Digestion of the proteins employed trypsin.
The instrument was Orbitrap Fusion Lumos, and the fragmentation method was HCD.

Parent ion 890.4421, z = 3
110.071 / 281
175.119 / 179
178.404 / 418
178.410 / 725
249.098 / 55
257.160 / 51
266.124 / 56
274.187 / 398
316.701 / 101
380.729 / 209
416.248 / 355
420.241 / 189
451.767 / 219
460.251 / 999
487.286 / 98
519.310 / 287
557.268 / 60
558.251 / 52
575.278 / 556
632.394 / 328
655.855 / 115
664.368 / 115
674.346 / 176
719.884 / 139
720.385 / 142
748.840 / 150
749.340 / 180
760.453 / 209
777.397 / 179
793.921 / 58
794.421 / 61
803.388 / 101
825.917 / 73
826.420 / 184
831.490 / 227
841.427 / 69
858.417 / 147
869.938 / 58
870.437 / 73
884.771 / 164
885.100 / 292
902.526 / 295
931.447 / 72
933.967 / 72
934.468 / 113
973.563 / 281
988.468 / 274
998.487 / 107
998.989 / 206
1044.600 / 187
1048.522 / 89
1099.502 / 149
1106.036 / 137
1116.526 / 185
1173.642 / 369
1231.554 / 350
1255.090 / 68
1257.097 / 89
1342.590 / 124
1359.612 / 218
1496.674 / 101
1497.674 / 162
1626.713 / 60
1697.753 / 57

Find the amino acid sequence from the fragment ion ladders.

For precursor m/z 890.4421 and charge 3+: neutral mass 2668.304 Da.

y-ion series, C-terminus onward, starting at 19.018 (water plus a proton):
y1 175.119: +156.101 = R
y2 274.187: +99.068 = V
y 460.251: +186.064 = a gap that may be W, or A + D, or E + G (this step gives no order)
y 575.278: +115.027 = possibly D
y 674.346: +99.068 = V
y 803.388: +129.042 = E
y 931.447: +128.059 = Q
y 988.468: +57.021 = G
y 1116.526: +128.058 = Q
y 1231.554: +115.028 = D
y 1359.612: +128.058 = Q
y 1496.674: +137.062 = H
Going from the last y ion to the whole peptide (MH+): 1172.64 = a gap, not read here

b ladder (N-terminus first), start = proton (1.007):
b1 420.241: +419.234 = D with the terminal +304.21
b2 519.310: +99.069 = V
b3 632.394: +113.084 = L/I
b4 760.453: +128.059 = Q
b5 831.490: +71.037 = A
b6 902.526: +71.036 = A
b7 973.563: +71.037 = A
b8 1044.600: +71.037 = A
b9 1173.642: +129.042 = E

Partial sequence: (+304.21)-DVLQAAAAEHQDQGQEV<115.027><186.064>VR. Mass does not tell L from I, so L stands for either.

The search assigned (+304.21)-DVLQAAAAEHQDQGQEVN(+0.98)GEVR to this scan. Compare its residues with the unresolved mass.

- N(+0.98): calculated 115.027, observed 115.027
- GE: calculated 186.064, observed 186.064
Calculated mass 2668.301 Da; observed 2668.304 Da.

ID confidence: almost certain
Peaks accounted for:
* 110.071 = Imm-H
* 175.119 = y1
* 257.160 = y2-NH3
* 266.124 = internal-HQ
* 274.187 = y2
* 420.241 = b1
* 460.251 = y4
* 519.310 = b2
* 557.268 = y5-H2O
* 558.251 = y5-NH3
* 575.278 = y5
* 632.394 = b3
* 655.855 = b10++
* 674.346 = y6
* 719.884 = b11++
* 720.385 = b11++ iso1
* 748.840 = y13++
* 749.340 = y13++ iso1
* 760.453 = b4
* 777.397 = b12++
* 803.388 = y7
* 831.490 = b5
* 841.427 = b13++
* 869.938 = b14++
* 870.437 = b14++ iso1
* 884.771 = precursor-NH3+++
* 885.100 = precursor-NH3+++ iso1
* 902.526 = b6
* 931.447 = y8
* 933.967 = b15++
* 934.468 = b15++ iso1
* 973.563 = b7
* 988.468 = y9
* 998.487 = b16++
* 998.989 = b16++ iso1
* 1044.600 = b8
* 1099.502 = y10-NH3
* 1116.526 = y10
* 1173.642 = b9
* 1231.554 = y11
* 1342.590 = y12-NH3
* 1359.612 = y12
* 1496.674 = y13
* 1497.674 = y13 iso1